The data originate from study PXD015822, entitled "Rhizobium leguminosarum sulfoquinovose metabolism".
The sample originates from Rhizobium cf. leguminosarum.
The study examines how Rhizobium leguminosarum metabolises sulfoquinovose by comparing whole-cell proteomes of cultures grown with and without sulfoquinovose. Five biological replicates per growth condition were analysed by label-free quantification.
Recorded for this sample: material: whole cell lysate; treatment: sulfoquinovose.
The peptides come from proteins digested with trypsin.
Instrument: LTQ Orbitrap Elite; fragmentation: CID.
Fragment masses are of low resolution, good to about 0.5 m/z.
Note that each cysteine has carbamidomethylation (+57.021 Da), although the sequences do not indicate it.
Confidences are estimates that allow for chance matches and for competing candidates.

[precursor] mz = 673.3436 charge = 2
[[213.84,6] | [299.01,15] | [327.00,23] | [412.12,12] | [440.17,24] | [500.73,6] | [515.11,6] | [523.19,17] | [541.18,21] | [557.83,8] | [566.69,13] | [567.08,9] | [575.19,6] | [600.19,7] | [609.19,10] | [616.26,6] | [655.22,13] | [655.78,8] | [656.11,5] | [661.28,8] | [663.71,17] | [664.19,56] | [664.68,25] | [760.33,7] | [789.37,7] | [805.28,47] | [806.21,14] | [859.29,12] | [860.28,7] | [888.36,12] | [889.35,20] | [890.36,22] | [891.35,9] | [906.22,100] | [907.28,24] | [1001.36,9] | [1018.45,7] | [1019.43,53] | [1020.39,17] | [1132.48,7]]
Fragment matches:
575.19,y5
805.28,y7 +N[+0.9840]D
906.22,y8 +T
1019.43,y9 +L
1132.48,y10 +I
566.69,y10^2
616.26,y11^2 +V
327.00,b4
440.17,b5 +L
541.18,b6 +T
888.36,y8-18
889.35,y8-17
1001.36,y9-18
557.83,y10-18^2
523.19,b6-18
299.01,a4
412.12,a5
664.19,prec-18^2
806.21,y7 13C
907.28,y8 13C
1020.39,y9 13C
Hits:
- GGVILTN[+0.9840]DEDLAK, 95%
Chemical formula: C57H96N14O23 | Monoisotopic mass: 1344.6773 Da | Explained intensity: 73% | Cleavages seen: 6 of 12 | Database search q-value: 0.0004 | Observed mass: 1344.673 Da